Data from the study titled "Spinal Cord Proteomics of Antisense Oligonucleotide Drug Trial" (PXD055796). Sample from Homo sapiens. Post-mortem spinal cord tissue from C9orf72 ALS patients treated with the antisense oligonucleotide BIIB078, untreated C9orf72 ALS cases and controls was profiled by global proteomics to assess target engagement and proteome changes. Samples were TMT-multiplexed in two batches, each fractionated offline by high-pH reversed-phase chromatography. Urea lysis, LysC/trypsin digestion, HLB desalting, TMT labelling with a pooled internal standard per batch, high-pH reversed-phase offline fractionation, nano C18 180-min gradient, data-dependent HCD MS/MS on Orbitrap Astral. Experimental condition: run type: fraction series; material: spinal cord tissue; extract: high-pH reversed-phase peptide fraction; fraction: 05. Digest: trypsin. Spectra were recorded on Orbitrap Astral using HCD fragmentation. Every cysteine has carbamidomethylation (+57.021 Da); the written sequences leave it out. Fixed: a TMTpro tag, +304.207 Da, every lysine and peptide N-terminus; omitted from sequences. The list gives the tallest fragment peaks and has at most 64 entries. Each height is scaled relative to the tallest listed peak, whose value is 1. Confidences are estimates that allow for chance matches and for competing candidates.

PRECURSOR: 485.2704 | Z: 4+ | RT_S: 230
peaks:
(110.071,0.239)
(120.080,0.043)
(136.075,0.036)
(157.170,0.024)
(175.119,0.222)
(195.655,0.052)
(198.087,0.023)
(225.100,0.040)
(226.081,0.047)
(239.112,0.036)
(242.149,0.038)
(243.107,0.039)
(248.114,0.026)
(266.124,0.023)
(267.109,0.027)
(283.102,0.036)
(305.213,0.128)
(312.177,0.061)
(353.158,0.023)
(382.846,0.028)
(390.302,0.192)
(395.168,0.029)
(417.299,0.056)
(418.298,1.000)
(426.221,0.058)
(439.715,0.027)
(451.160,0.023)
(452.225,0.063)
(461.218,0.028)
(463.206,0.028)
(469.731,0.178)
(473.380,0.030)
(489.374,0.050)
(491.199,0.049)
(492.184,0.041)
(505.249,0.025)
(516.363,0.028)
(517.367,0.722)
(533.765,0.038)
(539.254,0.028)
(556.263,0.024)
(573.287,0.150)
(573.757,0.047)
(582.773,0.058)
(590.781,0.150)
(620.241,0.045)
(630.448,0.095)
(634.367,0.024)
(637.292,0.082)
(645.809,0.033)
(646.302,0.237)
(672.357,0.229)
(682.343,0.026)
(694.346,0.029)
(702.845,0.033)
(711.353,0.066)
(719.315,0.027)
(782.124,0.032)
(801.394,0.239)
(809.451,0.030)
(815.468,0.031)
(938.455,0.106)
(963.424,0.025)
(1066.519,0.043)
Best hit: IVLQNGAHEVFNHR (0.99)
Molecular formula: C80[13C]7H137N25[15N]2O23
Error: -1.6 ppm
Intensity explained: 80%
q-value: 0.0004
Protein: Quinone oxidoreductase (CRYZ, Q08257)
Organism: Homo sapiens
Measured neutral mass: 1937.052 Da
Residues whose order the peaks leave open: none
Assignments: 175.119 = y(1), 312.177 = y(2), 426.221 = y(3), 573.287 = y(4), 672.357 = y(5), 801.394 = y(6), 938.455 = y(7), 469.731 = y(7)++, 505.249 = y(8)++, 1066.519 = y(9), 533.765 = y(9)++, 590.781 = y(10)++, 711.353 = y(12)++, 418.298 = b(1), 517.367 = b(2), 630.448 = b(3), 556.263 = y(4)-NH3, 461.218 = y(7)-NH3++, 645.809 = y(11)-H2O++, 646.302 = y(11)-NH3++, 702.845 = y(12)-NH3++, 390.302 = a(1), 489.374 = a(2), 239.112 = internal HE-CO, 242.149 = internal LQ, 243.107 = internal QN, 266.124 = internal GAH, 267.109 = internal HE, 395.168 = internal GAHE, 110.071 = H immonium, 120.080 = F immonium, 305.213 = tag ion